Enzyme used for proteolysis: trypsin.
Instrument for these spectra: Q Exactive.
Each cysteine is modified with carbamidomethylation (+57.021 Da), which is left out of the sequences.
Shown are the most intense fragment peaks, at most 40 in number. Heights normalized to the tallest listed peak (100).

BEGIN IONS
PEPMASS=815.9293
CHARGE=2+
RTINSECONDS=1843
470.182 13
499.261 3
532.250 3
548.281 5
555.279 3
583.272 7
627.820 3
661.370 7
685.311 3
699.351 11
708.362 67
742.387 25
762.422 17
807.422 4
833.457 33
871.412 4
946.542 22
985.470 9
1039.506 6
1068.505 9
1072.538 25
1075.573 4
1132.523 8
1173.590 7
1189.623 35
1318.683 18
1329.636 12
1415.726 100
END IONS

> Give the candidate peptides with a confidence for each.
SKPENELATLNGVMK
Confidence: secure

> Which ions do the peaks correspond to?
mz,ion
1415.73,y13
708.36,y13^2+
1189.62,y11
833.46,y8
946.54,y9
1318.68,y12
762.42,y7
699.35,y13-H2O^2+
661.37,y6
583.27,internal-PENEL
548.28,y5
807.42,p-NH3^2+
1075.57,y10
627.82,b12^2+
685.31,b6

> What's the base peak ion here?
m/z 1415.726 corresponds to y13, i.e. the last 13 residues (PENELATLNGVMK), charge 1+.

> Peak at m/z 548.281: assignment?
It is y5 at m/z 548.281: the last 5 residues (NGVMK), charge 1+.

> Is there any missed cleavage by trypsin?
There are none.